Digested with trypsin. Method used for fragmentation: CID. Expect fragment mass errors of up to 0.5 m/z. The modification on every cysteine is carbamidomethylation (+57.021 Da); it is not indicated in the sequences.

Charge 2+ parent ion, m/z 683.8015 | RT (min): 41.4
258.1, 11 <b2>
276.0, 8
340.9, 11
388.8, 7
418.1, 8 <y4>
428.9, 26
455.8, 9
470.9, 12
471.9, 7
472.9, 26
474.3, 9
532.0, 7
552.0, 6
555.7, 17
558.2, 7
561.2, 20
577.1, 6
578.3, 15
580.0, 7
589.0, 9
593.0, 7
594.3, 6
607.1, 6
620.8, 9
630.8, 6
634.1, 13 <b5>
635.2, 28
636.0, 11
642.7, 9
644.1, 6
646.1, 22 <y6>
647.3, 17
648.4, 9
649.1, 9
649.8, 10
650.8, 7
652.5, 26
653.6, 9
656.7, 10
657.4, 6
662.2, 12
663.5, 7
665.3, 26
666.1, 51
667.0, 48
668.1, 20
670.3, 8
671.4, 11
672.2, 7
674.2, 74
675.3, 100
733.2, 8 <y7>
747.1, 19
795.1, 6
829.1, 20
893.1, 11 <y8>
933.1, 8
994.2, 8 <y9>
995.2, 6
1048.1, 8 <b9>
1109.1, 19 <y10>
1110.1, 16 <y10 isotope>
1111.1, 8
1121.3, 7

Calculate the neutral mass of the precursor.
First m/z − 1.00728, then × 2: 1365.588 Da.

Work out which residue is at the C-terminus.
It is lysine (K).

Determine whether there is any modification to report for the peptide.
No, none to report.

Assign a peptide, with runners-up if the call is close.
* AWDTCSDIVGDK	0.99

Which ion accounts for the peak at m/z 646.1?
m/z 646.1 represents y6, namely the last 6 residues (DIVGDK), charge 1+.

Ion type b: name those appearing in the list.
b2, b5 and b9.